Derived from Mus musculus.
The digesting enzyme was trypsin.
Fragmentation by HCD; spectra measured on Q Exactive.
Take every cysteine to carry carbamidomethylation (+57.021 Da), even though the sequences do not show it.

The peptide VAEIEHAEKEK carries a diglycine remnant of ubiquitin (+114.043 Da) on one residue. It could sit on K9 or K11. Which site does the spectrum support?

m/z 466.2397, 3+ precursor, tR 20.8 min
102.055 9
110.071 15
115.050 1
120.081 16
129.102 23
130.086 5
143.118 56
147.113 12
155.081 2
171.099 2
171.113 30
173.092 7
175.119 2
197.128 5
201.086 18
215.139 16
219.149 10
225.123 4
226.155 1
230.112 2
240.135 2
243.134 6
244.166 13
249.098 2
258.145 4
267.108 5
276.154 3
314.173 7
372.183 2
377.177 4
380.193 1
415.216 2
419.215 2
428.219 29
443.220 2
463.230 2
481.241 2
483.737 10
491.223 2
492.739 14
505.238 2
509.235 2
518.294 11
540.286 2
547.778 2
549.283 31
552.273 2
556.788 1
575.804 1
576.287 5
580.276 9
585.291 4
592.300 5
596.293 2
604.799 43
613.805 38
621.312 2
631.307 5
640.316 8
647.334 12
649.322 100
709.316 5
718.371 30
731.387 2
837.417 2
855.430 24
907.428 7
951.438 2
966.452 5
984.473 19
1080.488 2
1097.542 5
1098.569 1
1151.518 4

Ion(s) y1 at 147.113 and y2 at 276.154: match for K9, no match for K11. The position is K9, as in VAEIEHAEK(gg)EK.

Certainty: confident
Peak identities: [(147.113, "y1"), (276.154, "y2"), (518.294, "y3"), (647.334, "y4"), (718.371, "y5"), (855.430, "y6"), (428.219, "y6^2"), (984.473, "y7"), (492.739, "y7^2"), (549.283, "y8^2"), (613.805, "y9^2"), (649.322, "y10^2"), (171.113, "b2"), (129.102, "y1-H2O"), (130.086, "y1-NH3"), (258.145, "y2-H2O"), (837.417, "y6-H2O"), (419.215, "y6-H2O^2"), (483.737, "y7-H2O^2"), (604.799, "y9-H2O^2"), (640.316, "y10-H2O^2"), (552.273, "b9-H2O^2"), (143.118, "a2"), (173.092, "AE-CO internal"), (201.086, "AE internal"), (215.139, "EI-CO internal"), (225.123, "EI-H2O internal"), (243.134, "EI internal"), (249.098, "EH-H2O internal"), (267.108, "EH internal"), (314.173, "AEI internal"), (380.193, "IEH internal"), (509.235, "EIEH internal"), (102.055, "immonium E"), (110.071, "immonium H")]